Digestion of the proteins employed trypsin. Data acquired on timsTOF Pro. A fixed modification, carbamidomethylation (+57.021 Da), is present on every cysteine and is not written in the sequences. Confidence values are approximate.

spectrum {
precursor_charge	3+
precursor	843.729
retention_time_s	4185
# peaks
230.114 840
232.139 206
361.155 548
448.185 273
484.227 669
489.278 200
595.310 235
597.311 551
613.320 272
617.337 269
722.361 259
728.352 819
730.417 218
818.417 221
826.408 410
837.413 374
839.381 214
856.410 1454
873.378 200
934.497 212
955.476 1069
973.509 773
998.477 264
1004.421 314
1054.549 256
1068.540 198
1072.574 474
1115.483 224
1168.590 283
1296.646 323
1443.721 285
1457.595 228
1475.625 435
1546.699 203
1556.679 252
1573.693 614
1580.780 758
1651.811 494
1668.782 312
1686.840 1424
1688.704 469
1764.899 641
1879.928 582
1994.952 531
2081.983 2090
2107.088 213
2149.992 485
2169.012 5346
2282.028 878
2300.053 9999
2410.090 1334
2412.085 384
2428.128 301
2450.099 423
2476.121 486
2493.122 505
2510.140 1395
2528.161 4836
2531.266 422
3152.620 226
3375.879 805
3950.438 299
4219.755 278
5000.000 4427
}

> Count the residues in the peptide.
Peptide length = 22 residues.

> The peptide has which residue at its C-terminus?
Arginine [R].

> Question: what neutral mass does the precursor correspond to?
Evaluating 3 × (m/z − 1.00728) gives 2528.165 Da.

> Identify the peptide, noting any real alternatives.
TQMSSDDLAHFQNVVQMIHDGR
Probability: 99%

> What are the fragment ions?
* 2300.053 = y20
* 2169.012 = y19
* 2081.983 = y18
* 856.410 = y7
* 2410.090 = y21-H2O
* 955.476 = y8
* 2282.028 = y20-H2O
* 230.114 = b2
* 728.352 = y6
* 1580.780 = y13
* 484.227 = y4
* 1764.899 = y15
* 1879.928 = y16
* 597.311 = y5
* 361.155 = b3
* 1994.952 = y17
* 1651.811 = y14
* 1475.625 = b13
* 826.408 = y14++
* 1296.646 = y11
* 2428.128 = y21
* 1443.721 = y12
* 1168.590 = y10
* 448.185 = b4
* 722.361 = y12++
* 1054.549 = y9
* 1556.679 = b14-H2O
* 839.381 = y7-NH3
* 232.139 = y2

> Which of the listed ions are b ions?
b2, b3, b4 and b13.